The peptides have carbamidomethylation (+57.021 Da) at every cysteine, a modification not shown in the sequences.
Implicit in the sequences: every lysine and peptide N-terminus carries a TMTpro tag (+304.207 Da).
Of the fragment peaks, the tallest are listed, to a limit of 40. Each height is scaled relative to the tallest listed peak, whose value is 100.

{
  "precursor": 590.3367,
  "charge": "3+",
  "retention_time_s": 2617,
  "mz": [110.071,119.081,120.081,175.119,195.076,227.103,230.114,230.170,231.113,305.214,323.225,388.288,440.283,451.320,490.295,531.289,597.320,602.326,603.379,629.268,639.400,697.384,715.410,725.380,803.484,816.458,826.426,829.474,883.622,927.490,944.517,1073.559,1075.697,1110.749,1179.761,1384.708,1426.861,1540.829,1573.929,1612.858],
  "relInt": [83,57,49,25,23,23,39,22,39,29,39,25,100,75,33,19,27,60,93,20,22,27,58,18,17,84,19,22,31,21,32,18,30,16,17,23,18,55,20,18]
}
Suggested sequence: QGLPEAETTSK
Reliability: high, 99%
Calculated mass: 1767.9864 Da
Precursor mass error: +1.1 ppm
Bond coverage: 5 of 10
Source protein: APC regulator of WNT signaling pathway 2 (Apc2, A0ABK0LAD0)
Position in protein: 850-860
Species: Rattus norvegicus
Precursor neutral mass: 1767.988 Da
Stretches of unproven order: Q1-G2, P4-E5, A6-T8, T9-S10
Ions assigned:
451.320,y(1) +K
639.400,y(3) +TS
490.295,b(2) +QG
603.379,b(3) +L
829.474,b(5) +PE
305.214,cleaved tag

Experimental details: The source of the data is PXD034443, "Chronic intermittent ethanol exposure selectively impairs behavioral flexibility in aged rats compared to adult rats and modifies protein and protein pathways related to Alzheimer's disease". Organism of origin: Rattus norvegicus. Recorded for this sample: material: hippocampus; time: young adult (8 weeks old at start); tmt mix: ethanol gavage and water gavage rats; fraction: 20. The proteins had been digested by trypsin. Recorded on Q Exactive HF.